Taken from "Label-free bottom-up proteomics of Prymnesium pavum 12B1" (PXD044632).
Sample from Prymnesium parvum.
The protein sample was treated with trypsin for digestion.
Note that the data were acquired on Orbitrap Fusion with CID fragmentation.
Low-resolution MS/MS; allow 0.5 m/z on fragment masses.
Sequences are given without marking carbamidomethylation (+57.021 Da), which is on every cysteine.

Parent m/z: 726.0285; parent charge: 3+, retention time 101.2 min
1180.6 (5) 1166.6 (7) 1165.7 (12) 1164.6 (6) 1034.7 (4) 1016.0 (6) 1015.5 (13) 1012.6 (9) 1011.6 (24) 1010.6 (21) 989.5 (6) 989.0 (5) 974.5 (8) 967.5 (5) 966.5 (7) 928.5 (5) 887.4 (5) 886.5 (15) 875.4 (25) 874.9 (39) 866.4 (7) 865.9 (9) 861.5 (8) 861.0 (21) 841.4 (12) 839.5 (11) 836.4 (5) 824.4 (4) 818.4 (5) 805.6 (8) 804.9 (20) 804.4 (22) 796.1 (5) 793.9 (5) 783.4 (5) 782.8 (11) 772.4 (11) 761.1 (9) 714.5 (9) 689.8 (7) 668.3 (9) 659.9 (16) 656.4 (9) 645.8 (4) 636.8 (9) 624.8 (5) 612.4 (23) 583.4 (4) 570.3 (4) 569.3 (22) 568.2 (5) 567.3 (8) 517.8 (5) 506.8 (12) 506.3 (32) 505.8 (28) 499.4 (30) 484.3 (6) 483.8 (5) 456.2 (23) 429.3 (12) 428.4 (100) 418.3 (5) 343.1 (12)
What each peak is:
y4	428.4
b16(2+)	874.9
y5	499.4
b4	456.2
y6	612.4
b5	569.3
y15(2+)	804.4
y16(2+)	861.0
y8	886.5
b19(2+)	1015.5
b3	343.1
b8	841.4
y4+i	429.3
b15(2+)	839.5
b14(2+)	782.8
y7	772.4
b12-H2O(2+)	636.8
y14(2+)	761.1
b6	656.4
y12(2+)	668.3
b16-H2O(2+)	865.9
y18(2+)	974.5
y8+i	887.4
y11(2+)	624.8
b9	928.5
b8-NH3	824.4
b12(2+)	645.8
b5+i	570.3
First choice: DINILSNASCTTNCLAPLAK (99%)
Matched intensity: 57%
Backbone bonds with an ion: 13 of 19
Neutral mass: 2175.064 Da
Residues the ladder does not order: D1-I2, N7-A8, C10-T12, P17-A19